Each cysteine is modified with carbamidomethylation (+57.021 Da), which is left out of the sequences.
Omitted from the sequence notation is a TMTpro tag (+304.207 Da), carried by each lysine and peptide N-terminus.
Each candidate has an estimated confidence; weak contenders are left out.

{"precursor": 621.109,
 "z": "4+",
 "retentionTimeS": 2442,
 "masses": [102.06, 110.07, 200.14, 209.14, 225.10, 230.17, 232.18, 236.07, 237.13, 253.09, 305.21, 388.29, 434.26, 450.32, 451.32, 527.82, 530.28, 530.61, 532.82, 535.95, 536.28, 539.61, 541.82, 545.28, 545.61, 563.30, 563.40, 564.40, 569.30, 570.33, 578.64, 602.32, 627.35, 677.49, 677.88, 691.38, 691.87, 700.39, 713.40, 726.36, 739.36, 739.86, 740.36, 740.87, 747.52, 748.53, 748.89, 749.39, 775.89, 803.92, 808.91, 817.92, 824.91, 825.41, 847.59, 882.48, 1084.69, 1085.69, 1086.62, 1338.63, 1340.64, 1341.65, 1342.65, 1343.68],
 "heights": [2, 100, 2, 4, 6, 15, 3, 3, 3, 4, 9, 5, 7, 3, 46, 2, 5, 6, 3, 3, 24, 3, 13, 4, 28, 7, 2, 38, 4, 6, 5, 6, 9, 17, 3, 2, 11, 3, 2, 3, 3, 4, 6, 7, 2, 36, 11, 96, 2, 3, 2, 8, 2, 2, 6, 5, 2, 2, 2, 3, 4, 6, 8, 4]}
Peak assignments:
102.06 → imm(E)
110.07 → imm(H)
209.14 → int. HV-CO
225.10 → int. DH-CO
237.13 → int. HV
253.09 → int. DH
305.21 → cleaved tag
434.26 → b1
451.32 → y1
532.82 → b4-H2O 2+
541.82 → b4 2+
545.61 → b9 3+
563.30 → b2
564.40 → y2
570.33 → b5 2+
578.64 → b10 3+
602.32 → b11 3+
627.35 → b6 2+
677.49 → y3
691.87 → b7 2+
740.87 → b8-NH3 2+
748.53 → y4
749.39 → b8 2+
808.91 → b9-H2O 2+
817.92 → b9 2+
847.59 → y5
Best candidate: EESKGNEDHVAIIK (confident, 99%)
PTMs: only the fixed ones; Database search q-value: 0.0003; Measured neutral mass: 2480.407 Da

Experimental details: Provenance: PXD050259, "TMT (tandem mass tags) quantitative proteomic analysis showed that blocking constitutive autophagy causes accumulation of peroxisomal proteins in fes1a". The sample was obtained from Arabidopsis thaliana. The sample: material: seedlings; medium: MS solid medium. Proteins were proteolysed with trypsin. Acquired on Q Exactive HF with HCD.